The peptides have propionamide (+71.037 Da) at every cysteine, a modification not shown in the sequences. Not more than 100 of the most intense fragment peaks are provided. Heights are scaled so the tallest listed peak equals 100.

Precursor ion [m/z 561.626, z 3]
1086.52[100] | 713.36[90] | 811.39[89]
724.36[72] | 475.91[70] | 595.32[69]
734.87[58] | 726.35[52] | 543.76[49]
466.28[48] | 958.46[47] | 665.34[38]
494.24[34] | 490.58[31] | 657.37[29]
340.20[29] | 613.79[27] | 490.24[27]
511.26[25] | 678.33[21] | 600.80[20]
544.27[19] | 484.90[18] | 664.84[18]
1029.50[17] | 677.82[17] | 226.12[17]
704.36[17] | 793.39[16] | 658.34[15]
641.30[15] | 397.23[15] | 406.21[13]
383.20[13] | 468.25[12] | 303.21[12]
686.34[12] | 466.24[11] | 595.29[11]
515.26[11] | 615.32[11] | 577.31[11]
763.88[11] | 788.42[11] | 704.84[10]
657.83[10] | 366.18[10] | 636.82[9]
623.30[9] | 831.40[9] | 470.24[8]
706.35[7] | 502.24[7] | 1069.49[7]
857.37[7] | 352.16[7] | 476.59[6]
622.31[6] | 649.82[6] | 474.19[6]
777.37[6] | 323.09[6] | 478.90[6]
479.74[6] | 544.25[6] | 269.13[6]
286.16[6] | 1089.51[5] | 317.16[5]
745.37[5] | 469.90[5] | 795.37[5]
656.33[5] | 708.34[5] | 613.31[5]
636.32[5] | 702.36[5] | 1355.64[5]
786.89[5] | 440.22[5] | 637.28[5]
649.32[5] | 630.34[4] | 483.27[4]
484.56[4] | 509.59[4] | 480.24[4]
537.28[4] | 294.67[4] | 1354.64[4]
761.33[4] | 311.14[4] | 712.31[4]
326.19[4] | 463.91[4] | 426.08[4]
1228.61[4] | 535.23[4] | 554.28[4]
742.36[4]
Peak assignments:
y2+: 303.21
y3+: 466.28
y4+: 595.32
y5+: 724.36
y6+: 811.39
y7+: 958.46
y7++: 479.74
y8+: 1029.50
y8++: 515.26
y9+: 1086.52
y9++: 543.76
y10++: 622.31
y11++: 657.83
y12++: 686.34
y13++: 734.87
y13+++: 490.24
y4-H2O+: 577.31
y5-H2O+: 706.35
y6-H2O+: 793.39
y9-NH3+: 1069.49
y10-NH3++: 613.79
y11-NH3++: 649.32
y12-NH3+: 1354.64
y12-NH3++: 677.82
y13-NH3++: 726.35
PGAR[Deamidated] internal: 383.20
PGAR[Deamidated]GA internal: 511.26
y13+++ M+1: 490.58
y11-NH3++ M+1: 649.82
y12-NH3++ M+1: 678.33
y12-NH3+ M+1: 1355.64
Peptide candidates:
* ITPGAR[Deamidated]GAFSEEYKR (90%)
Formula: C74H115N21O24 | Protein: 2',3'-cyclic-nucleotide 3'-phosphodiesterase (CNP, P09543) | Observed mass: 1681.856 Da | Order not fixed by the main ion series: I1-T2, K14-R15

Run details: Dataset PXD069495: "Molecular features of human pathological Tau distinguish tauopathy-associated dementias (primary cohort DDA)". The sample originates from Homo sapiens. Sample details: material: cerebral cortex; clinical group: Alzheimer disease; extract: sarkosyl-insoluble fraction. The enzyme used for digestion was trypsin. The instrument in this experiment was timsTOF Pro.